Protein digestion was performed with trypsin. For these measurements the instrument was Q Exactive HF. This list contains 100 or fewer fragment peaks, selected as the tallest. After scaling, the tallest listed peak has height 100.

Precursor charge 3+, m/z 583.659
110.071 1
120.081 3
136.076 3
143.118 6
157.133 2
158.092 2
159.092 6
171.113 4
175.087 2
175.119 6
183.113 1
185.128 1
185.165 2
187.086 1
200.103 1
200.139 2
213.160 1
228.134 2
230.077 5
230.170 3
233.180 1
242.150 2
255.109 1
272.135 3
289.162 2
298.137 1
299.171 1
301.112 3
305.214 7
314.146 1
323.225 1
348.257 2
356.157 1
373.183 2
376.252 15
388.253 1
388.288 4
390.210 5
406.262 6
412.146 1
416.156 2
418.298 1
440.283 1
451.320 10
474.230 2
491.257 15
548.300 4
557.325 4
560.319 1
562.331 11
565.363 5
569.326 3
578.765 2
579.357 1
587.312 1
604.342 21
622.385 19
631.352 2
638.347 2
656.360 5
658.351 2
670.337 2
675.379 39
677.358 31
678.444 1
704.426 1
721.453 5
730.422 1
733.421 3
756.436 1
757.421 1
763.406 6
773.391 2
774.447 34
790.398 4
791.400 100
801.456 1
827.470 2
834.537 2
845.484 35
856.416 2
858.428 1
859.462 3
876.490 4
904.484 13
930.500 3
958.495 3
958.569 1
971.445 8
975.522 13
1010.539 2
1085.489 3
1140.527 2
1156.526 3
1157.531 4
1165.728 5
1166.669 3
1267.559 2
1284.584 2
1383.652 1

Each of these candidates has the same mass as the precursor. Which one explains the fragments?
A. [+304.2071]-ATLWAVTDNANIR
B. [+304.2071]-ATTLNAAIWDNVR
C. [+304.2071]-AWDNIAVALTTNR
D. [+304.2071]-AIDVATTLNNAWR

Candidate C.

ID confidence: confident
Assignments: {"175.119": "y1", "289.162": "y2", "390.210": "y3", "491.257": "y4", "604.342": "y5", "675.379": "y6", "774.447": "y7", "845.484": "y8", "958.569": "y9", "376.252": "b1", "562.331": "b2", "677.358": "b3", "791.400": "b4", "904.484": "b5", "975.522": "b6", "158.092": "y1-NH3", "272.135": "y2-NH3", "373.183": "y3-NH3", "474.230": "y4-NH3", "587.312": "y5-NH3", "658.351": "y6-NH3", "756.436": "y7-H2O", "757.421": "y7-NH3", "827.470": "y8-H2O", "773.391": "b4-H2O", "958.495": "b6-NH3", "348.257": "a1", "763.406": "a4", "876.490": "a5", "143.118": "int(AV-CO)", "157.133": "int(IA-CO)", "171.113": "int(AV)", "185.128": "int(IA)", "200.139": "int(NI-CO)", "228.134": "int(NI)", "230.077": "int(DN)", "242.150": "int(AVA)", "299.171": "int(NIA)", "416.156": "int(WDN)", "159.092": "imm. W", "305.214": "tag ion"}